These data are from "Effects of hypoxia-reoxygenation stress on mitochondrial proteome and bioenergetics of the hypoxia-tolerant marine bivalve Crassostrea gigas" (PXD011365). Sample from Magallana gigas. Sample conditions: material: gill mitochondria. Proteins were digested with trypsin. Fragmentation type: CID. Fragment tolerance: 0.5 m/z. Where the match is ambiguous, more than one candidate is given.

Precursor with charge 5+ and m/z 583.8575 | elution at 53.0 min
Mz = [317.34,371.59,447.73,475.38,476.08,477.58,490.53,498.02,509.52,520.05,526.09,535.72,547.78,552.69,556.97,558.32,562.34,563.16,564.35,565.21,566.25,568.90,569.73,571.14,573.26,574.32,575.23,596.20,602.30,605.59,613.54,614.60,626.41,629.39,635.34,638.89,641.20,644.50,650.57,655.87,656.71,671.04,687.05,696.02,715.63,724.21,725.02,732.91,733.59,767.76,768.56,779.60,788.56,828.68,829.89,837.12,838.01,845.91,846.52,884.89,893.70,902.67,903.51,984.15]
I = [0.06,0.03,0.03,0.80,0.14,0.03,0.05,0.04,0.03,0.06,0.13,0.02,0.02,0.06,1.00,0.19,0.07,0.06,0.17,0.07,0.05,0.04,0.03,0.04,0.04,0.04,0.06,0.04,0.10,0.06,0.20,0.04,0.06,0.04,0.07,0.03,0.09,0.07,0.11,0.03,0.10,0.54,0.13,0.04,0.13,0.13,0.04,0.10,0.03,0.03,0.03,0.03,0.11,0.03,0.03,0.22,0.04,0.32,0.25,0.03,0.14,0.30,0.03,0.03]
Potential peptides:
#1 EYHYTDRFDYGQDLYPSSDKEMR, 0.90
PTMs: none
Chemical formula: C128H179N33O44S
Mass error: +0.2 ppm
Share of listed intensity explained: 57%
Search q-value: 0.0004
Annotated peaks: 475.38 y8²⁺, 526.09 b12³⁺, 556.97 b8²⁺ or y9²⁺, 564.35 b13³⁺, 575.23 b4-H2O, 602.30 y15³⁺ or b14³⁺, 613.54 y10²⁺, 671.04 y11²⁺, 724.21 b11²⁺, 788.56 b12²⁺, 837.12 b13-H2O²⁺, 845.91 b13²⁺, 902.67 y15²⁺ or b14²⁺